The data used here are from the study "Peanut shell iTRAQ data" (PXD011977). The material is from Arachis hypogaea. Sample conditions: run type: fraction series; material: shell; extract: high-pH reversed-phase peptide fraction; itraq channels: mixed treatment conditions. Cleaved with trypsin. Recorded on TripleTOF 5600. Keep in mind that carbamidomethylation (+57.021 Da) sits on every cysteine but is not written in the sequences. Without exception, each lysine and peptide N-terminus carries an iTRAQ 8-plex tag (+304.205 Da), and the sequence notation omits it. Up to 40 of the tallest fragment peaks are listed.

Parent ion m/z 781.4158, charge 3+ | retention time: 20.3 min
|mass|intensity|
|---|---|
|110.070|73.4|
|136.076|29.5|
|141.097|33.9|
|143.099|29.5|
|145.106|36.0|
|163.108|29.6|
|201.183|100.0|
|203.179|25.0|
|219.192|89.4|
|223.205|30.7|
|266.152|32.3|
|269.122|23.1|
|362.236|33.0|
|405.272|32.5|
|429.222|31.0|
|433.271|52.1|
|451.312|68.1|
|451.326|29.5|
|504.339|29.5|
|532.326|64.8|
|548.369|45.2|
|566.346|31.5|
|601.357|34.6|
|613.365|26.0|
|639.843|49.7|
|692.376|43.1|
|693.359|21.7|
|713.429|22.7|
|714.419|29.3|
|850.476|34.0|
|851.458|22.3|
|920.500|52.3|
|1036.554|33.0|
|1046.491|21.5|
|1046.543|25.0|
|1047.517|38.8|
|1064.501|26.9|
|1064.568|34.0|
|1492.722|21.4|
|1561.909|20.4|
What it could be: {"GAVCLDGSPPAYHFDK": "90%"}
Monoisotopic mass: 2341.1986 Da
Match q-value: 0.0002
Assigned peaks: 110.070 [imm H]; 136.076 [imm Y]; 266.152 [int. PPA]; 362.236 [b1]; 405.272 [a2]; 433.271 [b2]; 451.312 [y1]; 504.339 [a3]; 566.346 [y2]; 639.843 [y8 2+]; 692.376 [b4]; 850.476 [y4]; 1046.543 [b8-H2O]; 1492.722 [b12]